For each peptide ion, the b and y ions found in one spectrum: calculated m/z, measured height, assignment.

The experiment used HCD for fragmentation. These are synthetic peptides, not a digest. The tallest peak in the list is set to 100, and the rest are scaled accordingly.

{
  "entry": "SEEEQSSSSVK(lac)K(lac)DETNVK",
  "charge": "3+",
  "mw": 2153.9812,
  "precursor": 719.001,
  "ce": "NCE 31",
  "mz_values": [147.113, 217.082, 246.181, 346.124, 360.224, 453.232, 461.272, 475.167, 553.290, 590.314, 602.825, 603.226, 690.258, 705.341, 733.373, 776.889, 777.290, 847.866, 864.322, 905.439, 905.457, 951.354, 1034.482, 1050.422, 1105.573, 1204.642, 1250.538, 1291.674, 1378.706, 1465.738],
  "intensity_values": [52, 77, 15, 28, 21, 7, 19, 11, 40, 36, 3, 7, 12, 81, 1, 1, 3, 5, 4, 100, 100, 10, 1, 1, 65, 15, 2, 8, 1, 2],
  "assignment": ["y1", "b2", "y2", "b3", "y3", "y7++", "y4", "b4", "y8++", "y5", "y9++", "b5", "b6", "y6", "y12++", "y13++", "b7", "b14++", "b8", "y15++", "y7", "b9", "y17++", "b10", "y8", "y9", "b11", "y10", "y11", "y12"]
}

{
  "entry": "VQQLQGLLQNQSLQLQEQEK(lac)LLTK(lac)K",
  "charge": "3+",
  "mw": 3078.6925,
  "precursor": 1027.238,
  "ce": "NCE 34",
  "mz_values": [147.113, 228.134, 347.229, 356.193, 448.277, 469.277, 561.361, 597.336, 654.357, 674.445, 767.441, 874.561, 880.525, 1003.603, 1131.662, 1260.705, 1388.763, 1501.847],
  "intensity_values": [26, 77, 76, 68, 100, 31, 53, 11, 23, 30, 22, 33, 10, 24, 18, 28, 28, 15],
  "assignment": ["y1", "b2", "y2", "b3", "y3", "b4", "y4", "b5", "b6", "y5", "b7", "y6", "b8", "y7", "y8", "y9", "y10", "y11"]
}

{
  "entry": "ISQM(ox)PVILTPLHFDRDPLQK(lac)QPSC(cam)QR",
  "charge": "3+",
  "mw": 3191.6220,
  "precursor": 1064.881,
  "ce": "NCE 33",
  "mz_values": [175.119, 201.123, 329.182, 476.217, 608.809, 672.339, 785.423],
  "intensity_values": [64, 12, 96, 100, 14, 23, 18],
  "assignment": ["y1", "b2", "b3", "b4", "y9++", "b6", "b7"]
}

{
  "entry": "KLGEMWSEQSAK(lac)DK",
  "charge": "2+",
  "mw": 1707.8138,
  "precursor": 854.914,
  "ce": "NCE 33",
  "mz_values": [147.113, 242.186, 262.140, 299.208, 428.250, 462.256, 533.293, 559.291, 620.325, 745.370, 748.384, 832.402, 877.426, 961.445, 964.458, 1089.503, 1150.537, 1247.573, 1281.578, 1410.621, 1447.689, 1467.642, 1562.716, 1580.726],
  "intensity_values": [40, 19, 79, 10, 13, 79, 33, 25, 57, 19, 23, 12, 23, 18, 94, 18, 97, 43, 64, 20, 12, 100, 29, 55],
  "assignment": ["y1", "b2", "y2", "b3", "b4", "y3", "y4", "b5", "y5", "b6", "y6", "b7", "y7", "b8", "y8", "b9", "y9", "b11", "y10", "y11", "b12", "y12", "b13", "y13"]
}

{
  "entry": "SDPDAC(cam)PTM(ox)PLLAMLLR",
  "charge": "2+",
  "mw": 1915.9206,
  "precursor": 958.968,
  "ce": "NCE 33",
  "mz_values": [175.119, 203.066, 288.203, 401.287, 486.183, 532.328, 537.314, 603.365, 636.364, 716.449, 926.586, 1073.621, 1271.721],
  "intensity_values": [27, 5, 10, 9, 41, 7, 10, 22, 18, 8, 100, 7, 83],
  "assignment": ["y1", "b2", "y2", "y3", "b5", "y4", "y9++", "y5", "y11++", "y6", "y8", "y9", "y11"]
}

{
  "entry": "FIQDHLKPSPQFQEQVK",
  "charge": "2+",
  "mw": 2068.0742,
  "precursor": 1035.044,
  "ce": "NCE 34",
  "mz_values": [147.113, 246.181, 261.160, 374.240, 389.218, 503.282, 504.245, 631.341, 641.304, 719.878, 754.388, 778.409, 783.425, 783.907, 848.428, 882.483, 912.457, 1003.521, 1066.568, 1187.605, 1315.700, 1428.785, 1566.806],
  "intensity_values": [16, 9, 8, 8, 6, 8, 7, 9, 42, 5, 47, 5, 11, 12, 13, 23, 8, 27, 8, 100, 38, 12, 7],
  "assignment": ["y1", "y2", "b2", "y3", "b3", "y4", "b4", "y5", "b5", "b12++", "b6", "y6", "y13++", "b13++", "b14++", "b7", "b15++", "y8", "b9", "y10", "y11", "y12", "b13"]
}

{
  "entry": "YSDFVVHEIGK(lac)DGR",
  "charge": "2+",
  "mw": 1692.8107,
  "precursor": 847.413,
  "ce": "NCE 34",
  "mz_values": [175.119, 232.140, 347.167, 366.130, 492.249, 604.305, 717.389, 846.432, 983.490, 1082.559],
  "intensity_values": [75, 100, 20, 15, 18, 11, 19, 12, 20, 36],
  "assignment": ["y1", "y2", "y3", "b3", "y8++", "y5", "y6", "y7", "y8", "y9"]
}

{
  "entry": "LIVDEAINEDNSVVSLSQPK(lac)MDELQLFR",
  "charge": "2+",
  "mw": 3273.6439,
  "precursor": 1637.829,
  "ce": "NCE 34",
  "mz_values": [175.119, 227.175, 563.330, 641.350, 676.414, 805.457, 920.484, 1051.524, 1348.693, 1476.752, 1563.784, 1763.900, 1862.968],
  "intensity_values": [18, 11, 15, 30, 11, 24, 13, 18, 100, 7, 36, 36, 14],
  "assignment": ["y1", "b2", "y4", "b6", "y5", "y6", "y7", "y8", "y10", "y11", "y12", "y14", "y15"]
}